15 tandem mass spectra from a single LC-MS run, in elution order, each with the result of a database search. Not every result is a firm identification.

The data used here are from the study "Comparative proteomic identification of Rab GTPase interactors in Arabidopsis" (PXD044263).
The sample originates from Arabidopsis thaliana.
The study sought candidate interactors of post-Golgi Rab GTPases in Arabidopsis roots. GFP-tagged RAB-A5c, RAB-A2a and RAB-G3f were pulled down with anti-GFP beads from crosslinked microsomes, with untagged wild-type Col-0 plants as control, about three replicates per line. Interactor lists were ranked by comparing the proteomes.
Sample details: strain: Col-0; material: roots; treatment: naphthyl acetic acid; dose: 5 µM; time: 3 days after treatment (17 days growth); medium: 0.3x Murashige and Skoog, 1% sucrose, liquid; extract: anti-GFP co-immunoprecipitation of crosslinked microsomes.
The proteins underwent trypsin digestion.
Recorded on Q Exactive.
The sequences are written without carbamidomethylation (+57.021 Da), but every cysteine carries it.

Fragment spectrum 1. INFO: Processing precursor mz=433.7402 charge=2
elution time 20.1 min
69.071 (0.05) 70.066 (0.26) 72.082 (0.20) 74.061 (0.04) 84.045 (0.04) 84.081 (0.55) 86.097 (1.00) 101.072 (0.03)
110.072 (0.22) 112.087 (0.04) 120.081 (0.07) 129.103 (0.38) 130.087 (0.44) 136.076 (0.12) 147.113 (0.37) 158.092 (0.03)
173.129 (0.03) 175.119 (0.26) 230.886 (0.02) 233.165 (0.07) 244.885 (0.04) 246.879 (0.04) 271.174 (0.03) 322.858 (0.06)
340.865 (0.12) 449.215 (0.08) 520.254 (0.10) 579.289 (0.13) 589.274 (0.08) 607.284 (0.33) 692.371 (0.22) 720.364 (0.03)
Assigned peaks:
* 147.113 = y_1 +K
* 449.215 = b_3 +RYE
* 520.254 = b_4 +A
* 607.284 = b_5 +S
* 720.364 = b_6 +I
* 129.103 = y_1-H2O
* 130.087 = y_1-NH3
* 589.274 = b_5-H2O
* 579.289 = a_5
* 692.371 = a_6
* 84.045 = E-H2O immonium
* 84.081 = K-NH3 immonium
* 86.097 = L/I immonium
* 112.087 = R-NH3 immonium
* 136.076 = Y immonium
First choice: RYEASIK
Match confidence: 0.60
Also possible: none

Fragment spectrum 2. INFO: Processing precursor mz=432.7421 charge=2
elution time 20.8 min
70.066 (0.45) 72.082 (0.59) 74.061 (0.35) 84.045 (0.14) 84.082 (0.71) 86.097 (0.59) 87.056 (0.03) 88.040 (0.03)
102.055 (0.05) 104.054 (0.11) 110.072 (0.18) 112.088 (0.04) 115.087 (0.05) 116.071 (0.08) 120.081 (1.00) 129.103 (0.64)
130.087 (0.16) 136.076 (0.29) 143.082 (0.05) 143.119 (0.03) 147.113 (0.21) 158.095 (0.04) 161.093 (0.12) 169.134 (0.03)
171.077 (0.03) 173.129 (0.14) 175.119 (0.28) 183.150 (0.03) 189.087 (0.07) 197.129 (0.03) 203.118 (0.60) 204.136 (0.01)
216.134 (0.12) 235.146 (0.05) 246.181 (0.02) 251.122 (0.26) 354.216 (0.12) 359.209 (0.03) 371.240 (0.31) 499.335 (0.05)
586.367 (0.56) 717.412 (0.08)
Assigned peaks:
* 175.119 = y_1 +R
* 371.240 = y_3 +PV
* 499.335 = y_4 +K
* 586.367 = y_5 +S
* 717.412 = y_6 +M
* 359.209 = y_6(2+)
* 158.095 = y_1-NH3
* 354.216 = y_3-NH3
* 251.122 = a_2
* 169.134 = internal PV-CO
* 197.129 = internal PV
* 216.134 = internal SK
* 70.066 = P immonium
* 72.082 = V immonium
* 84.082 = K-NH3 immonium
* 104.054 = M immonium
* 112.088 = R-NH3 immonium
* 120.081 = F immonium
First choice: FMSKPVR
Match confidence: 0.85
Also possible: none
Modified residues: none
Calculated monoisotopic mass: 863.4687 Da
Precursor mass error: +1.0 ppm
Share of listed intensity explained: 55%
Bonds covered: 5 of 6
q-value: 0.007

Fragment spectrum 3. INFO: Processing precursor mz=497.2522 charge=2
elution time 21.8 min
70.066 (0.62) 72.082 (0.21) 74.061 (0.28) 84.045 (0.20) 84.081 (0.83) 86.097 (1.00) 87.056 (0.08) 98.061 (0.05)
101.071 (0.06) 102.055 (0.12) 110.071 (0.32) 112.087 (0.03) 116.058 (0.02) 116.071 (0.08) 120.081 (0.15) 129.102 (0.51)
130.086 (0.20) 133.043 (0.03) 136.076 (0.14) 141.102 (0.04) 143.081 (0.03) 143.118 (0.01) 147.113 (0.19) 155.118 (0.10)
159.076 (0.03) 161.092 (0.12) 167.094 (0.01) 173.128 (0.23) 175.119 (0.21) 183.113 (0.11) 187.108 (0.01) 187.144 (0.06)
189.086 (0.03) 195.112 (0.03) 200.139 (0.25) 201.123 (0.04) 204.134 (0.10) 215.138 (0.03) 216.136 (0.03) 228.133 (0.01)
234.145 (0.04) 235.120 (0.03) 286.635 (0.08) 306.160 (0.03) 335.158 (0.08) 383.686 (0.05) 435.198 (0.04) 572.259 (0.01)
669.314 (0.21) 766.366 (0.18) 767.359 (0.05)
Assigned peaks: none
First choice: none found

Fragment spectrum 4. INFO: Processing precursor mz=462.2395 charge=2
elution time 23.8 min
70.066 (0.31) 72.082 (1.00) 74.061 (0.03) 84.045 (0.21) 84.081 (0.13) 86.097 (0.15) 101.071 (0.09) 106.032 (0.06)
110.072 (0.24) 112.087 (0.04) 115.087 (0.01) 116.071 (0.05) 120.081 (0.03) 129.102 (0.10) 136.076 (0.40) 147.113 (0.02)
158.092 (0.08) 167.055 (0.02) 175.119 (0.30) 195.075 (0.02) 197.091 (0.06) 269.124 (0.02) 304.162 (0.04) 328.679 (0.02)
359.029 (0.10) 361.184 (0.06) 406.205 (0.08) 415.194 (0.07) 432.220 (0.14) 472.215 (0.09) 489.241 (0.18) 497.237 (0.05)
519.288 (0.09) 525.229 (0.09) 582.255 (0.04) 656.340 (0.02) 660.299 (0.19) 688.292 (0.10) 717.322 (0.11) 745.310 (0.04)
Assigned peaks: none
First choice: unassigned

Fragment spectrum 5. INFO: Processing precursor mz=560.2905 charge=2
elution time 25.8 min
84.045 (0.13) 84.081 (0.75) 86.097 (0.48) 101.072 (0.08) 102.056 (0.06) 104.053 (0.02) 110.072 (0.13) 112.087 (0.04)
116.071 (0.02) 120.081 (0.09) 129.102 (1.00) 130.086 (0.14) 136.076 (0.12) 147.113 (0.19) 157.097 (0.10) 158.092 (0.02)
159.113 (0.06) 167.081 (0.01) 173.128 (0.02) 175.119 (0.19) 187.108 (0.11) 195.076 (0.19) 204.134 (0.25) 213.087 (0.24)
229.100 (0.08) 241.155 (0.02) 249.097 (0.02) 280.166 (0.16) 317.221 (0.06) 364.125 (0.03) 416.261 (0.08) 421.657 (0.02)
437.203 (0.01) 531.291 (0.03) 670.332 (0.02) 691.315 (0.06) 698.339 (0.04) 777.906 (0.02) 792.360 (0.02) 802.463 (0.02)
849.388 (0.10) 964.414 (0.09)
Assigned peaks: none
First choice: no reliable match
Some peaks fit a peptide that may have been co-isolated: GVDGTCDQIR/2 at m/z 560.76, with b_2 157.097, y_1 175.119, y_3 416.261, y_4 531.291, y_5 691.315, y_7 849.388, y_8 964.414

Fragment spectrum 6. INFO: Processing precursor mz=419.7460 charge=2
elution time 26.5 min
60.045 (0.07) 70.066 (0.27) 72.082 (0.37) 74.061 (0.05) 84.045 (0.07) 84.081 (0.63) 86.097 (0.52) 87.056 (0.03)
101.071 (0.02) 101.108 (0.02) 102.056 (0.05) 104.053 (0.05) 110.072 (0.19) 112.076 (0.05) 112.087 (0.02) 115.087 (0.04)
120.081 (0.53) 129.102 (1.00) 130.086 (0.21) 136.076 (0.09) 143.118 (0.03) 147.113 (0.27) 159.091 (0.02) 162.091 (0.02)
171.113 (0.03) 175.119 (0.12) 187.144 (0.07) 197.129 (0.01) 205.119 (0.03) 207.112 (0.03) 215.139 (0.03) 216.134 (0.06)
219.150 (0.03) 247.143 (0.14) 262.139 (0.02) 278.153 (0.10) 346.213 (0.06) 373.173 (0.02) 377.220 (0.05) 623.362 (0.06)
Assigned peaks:
* 147.113 = y_1 +K
* 278.153 = y_2 +M
* 377.220 = y_3 +V
* 623.362 = y_5 +FV
* 216.134 = b_2 +SK
* 129.102 = y_1-H2O
* 130.086 = y_1-NH3
* 60.045 = a_1
* 346.213 = internal FVV
* 72.082 = V immonium
* 84.081 = K-NH3 immonium
* 101.108 = K immonium
* 104.053 = M immonium
* 120.081 = F immonium
First choice: SKFVVMK
Match confidence: 0.45
Also possible: none

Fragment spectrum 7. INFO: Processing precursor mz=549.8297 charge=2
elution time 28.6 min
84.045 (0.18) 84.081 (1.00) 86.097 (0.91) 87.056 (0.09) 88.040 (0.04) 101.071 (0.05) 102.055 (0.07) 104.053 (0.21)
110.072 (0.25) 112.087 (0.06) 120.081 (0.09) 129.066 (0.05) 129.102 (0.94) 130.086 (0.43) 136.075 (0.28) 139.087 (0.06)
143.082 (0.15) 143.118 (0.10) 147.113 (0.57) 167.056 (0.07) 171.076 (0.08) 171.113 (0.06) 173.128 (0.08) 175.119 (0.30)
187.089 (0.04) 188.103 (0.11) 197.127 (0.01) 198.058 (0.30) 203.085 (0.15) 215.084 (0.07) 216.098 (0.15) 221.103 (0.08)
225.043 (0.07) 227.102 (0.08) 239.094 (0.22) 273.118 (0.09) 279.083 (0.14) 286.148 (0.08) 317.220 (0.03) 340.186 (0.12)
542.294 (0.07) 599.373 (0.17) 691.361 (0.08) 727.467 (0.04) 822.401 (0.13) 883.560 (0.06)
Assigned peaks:
* 147.113 = y_1 +K
* 599.373 = y_5
* 727.467 = y_6 +K
* 883.560 = y_8 +GV
* 216.098 = b_2 +NT
* 273.118 = b_3 +G
* 129.102 = y_1-H2O
* 130.086 = y_1-NH3
* 87.056 = a_1
* 188.103 = a_2
* 340.186 = internal PEI
* 84.045 = E-H2O immonium
* 84.081 = K-NH3 immonium
* 86.097 = L/I immonium
* 102.055 = E immonium
First choice: NTGVKPEILK
Match confidence: 0.80
Also possible: none

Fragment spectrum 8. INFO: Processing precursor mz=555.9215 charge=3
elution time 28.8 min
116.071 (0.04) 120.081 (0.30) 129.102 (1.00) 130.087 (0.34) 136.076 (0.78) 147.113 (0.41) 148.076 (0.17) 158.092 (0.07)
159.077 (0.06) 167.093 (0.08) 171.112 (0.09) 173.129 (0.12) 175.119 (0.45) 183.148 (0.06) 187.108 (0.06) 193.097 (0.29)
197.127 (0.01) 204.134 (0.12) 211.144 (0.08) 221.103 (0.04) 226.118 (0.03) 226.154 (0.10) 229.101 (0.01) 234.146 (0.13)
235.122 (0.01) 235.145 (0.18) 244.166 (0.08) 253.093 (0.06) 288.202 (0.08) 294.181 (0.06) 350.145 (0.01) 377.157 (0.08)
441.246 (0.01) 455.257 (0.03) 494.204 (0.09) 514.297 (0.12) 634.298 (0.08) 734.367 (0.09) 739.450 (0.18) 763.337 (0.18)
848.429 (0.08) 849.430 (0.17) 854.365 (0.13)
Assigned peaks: none
First choice: unassigned

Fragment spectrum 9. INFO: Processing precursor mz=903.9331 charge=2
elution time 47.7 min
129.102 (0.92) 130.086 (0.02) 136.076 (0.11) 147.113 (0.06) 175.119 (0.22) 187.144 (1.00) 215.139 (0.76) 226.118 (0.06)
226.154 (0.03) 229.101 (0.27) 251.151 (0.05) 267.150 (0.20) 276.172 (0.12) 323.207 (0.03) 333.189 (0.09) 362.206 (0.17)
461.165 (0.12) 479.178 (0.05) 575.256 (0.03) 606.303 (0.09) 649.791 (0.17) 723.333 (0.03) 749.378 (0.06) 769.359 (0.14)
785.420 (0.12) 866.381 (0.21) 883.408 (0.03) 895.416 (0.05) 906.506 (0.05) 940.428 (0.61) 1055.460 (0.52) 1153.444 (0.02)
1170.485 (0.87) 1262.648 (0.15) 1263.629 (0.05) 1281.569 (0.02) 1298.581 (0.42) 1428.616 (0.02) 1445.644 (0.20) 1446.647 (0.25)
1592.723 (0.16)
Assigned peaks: none
First choice: unknown

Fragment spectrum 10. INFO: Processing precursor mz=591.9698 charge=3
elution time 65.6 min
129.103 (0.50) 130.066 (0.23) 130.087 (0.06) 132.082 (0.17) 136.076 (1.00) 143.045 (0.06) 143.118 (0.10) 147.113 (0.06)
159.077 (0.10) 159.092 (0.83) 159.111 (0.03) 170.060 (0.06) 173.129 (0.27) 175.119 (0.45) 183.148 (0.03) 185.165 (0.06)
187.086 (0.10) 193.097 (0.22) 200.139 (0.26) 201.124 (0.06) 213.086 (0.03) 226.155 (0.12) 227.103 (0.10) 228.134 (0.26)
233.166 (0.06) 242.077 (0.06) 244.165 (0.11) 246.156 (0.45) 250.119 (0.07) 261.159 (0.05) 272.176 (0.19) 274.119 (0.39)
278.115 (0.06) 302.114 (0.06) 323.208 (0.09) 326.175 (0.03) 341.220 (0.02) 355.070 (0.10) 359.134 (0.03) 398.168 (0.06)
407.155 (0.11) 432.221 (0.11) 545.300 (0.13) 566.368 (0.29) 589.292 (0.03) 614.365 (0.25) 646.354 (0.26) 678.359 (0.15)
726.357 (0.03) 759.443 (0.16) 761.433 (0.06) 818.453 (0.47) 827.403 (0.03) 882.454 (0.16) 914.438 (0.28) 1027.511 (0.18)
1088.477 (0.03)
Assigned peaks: none
First choice: no confident match

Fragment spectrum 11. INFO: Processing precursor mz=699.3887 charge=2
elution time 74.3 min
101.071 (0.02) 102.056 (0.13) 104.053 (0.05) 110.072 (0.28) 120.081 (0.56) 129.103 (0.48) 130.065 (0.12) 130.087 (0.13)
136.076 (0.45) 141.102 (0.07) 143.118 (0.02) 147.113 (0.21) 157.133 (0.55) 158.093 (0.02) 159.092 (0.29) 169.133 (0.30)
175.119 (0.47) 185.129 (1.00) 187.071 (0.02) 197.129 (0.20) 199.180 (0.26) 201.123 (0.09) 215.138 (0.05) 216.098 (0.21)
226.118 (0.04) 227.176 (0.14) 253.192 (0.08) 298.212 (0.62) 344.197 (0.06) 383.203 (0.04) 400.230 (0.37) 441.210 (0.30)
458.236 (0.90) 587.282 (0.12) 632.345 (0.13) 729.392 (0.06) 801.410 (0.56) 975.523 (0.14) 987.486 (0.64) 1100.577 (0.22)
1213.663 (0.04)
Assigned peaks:
* 175.119 = y_1 +R
* 458.236 = y_4 +PGE
* 587.282 = y_5 +E
* 801.410 = y_7 +TL
* 987.486 = y_8 +W
* 1100.577 = y_9 +L
* 1213.663 = y_10 +L
* 185.129 = b_2 +AI
* 298.212 = b_3 +L
* 158.093 = y_1-NH3
* 441.210 = y_4-NH3
* 157.133 = a_2
* 187.071 = internal GE
* 197.129 = internal TL-H2O
* 199.180 = internal IL-CO
* 215.138 = internal TL
* 227.176 = internal IL
* 102.056 = E immonium
* 159.092 = W immonium
First choice: AILLWTLEPGER
Match confidence: 0.90
Also possible: none
Modified residues: none
Calculated monoisotopic mass: 1396.7715 Da
Precursor mass error: -6.2 ppm
Share of listed intensity explained: 63%
Bonds covered: 7 of 11
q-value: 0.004
Species: Arabidopsis thaliana

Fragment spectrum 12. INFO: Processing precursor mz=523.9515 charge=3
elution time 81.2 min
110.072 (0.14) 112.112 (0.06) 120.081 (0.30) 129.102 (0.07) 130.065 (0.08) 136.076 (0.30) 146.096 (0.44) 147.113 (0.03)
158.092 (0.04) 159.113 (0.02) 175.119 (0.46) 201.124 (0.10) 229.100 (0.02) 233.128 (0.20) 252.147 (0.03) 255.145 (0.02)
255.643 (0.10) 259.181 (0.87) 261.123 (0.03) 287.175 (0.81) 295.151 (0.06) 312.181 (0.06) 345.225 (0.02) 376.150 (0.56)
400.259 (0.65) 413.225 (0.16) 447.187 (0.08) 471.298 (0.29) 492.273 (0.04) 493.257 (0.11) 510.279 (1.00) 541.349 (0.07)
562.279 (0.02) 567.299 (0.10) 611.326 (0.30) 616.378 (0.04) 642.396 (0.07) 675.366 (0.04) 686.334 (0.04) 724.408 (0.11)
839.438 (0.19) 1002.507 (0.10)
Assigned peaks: none
First choice: unknown

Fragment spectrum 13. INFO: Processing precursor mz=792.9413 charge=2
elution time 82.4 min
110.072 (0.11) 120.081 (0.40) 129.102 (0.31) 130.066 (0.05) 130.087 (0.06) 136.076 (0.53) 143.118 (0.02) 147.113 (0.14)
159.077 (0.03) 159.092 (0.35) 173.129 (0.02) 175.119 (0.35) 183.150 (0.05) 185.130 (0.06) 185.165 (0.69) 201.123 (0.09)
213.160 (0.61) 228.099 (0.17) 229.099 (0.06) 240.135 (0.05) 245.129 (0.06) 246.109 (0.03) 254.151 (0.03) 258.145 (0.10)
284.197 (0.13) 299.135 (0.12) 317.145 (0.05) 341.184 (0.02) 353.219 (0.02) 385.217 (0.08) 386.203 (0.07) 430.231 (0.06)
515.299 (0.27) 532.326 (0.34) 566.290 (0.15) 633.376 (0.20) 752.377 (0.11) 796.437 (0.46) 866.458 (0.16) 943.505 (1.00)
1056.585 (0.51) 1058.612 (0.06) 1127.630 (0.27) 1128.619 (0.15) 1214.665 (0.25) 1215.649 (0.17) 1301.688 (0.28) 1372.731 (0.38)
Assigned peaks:
* 175.119 = y_1 +R
* 532.326 = y_4 +PFL
* 633.376 = y_5 +T
* 796.437 = y_6 +Y
* 943.505 = y_7 +F
* 1056.585 = y_8 +I
* 1127.630 = y_9 +A
* 1214.665 = y_10 +S
* 1301.688 = y_11 +S
* 1372.731 = y_12 +A
* 213.160 = b_2 +VL
* 284.197 = b_3 +A
* 515.299 = y_4-NH3
* 353.219 = b_4-H2O
* 185.165 = a_2
* 159.077 = internal AS
* 185.130 = internal LA
* 228.099 = internal ASS-H2O
* 245.129 = internal PF
* 246.109 = internal ASS
* 317.145 = internal ASSA
* 120.081 = F immonium
* 136.076 = Y immonium
First choice: VLASSAIFYTPFLR
Match confidence: 0.99
Also possible: none
Modified residues: none
Calculated monoisotopic mass: 1583.8712 Da
Precursor mass error: -2.0 ppm
Share of listed intensity explained: 73%
Bonds covered: 10 of 13
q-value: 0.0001

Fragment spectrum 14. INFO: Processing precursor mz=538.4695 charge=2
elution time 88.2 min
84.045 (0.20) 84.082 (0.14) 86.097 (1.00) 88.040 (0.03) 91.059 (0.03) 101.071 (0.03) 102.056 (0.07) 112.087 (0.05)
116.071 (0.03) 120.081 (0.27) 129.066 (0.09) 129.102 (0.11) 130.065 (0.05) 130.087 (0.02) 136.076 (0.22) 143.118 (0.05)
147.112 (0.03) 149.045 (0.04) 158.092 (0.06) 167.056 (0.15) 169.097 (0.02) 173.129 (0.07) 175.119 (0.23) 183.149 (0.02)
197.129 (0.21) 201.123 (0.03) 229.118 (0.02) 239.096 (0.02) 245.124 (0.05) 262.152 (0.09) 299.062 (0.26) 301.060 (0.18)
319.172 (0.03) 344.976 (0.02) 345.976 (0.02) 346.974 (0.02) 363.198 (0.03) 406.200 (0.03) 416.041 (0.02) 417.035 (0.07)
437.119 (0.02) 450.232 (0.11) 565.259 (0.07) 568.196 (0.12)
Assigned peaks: none
First choice: unknown

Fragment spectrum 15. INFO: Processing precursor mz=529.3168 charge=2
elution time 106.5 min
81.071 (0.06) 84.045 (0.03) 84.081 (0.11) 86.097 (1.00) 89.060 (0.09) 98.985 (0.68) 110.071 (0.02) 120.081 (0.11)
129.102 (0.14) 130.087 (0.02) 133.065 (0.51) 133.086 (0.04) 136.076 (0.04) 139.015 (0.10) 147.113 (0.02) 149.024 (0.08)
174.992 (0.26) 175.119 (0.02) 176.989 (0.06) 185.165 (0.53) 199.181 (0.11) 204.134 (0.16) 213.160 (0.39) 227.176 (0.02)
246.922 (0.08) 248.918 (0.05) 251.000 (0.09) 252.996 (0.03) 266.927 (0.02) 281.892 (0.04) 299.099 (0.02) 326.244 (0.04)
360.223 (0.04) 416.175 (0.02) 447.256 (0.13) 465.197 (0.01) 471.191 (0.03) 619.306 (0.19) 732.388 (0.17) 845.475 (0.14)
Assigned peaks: none
First choice: no confident match